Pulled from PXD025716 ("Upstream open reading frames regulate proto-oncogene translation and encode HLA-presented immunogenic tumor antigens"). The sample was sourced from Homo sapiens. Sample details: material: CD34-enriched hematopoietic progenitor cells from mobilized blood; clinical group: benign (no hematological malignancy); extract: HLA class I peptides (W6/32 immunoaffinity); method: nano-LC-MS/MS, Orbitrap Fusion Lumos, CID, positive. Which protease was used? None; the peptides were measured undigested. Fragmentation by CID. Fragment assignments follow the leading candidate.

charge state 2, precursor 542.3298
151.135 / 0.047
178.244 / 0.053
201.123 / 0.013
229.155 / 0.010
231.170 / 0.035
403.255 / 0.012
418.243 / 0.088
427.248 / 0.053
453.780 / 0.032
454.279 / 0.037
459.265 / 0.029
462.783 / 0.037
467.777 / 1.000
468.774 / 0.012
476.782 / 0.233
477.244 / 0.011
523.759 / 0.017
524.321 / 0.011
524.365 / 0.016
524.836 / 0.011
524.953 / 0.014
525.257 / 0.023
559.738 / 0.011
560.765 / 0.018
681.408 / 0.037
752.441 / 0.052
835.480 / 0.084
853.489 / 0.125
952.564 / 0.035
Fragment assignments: 201.123: SL internal; 231.170: y2; 403.255: y4; 418.243: b8-H2O^2; 427.248: b8^2; 454.279: b4; 467.777: b9-H2O^2; 476.782: b9^2; 681.408: b6; 752.441: b7; 835.480: b8-H2O; 853.489: b8; 952.564: b9
What it could be:
1. RPSLNIATVL - high, 99%
Explained intensity: 84%
Cleavages seen: 5 of 9
Protein's organism: Homo sapiens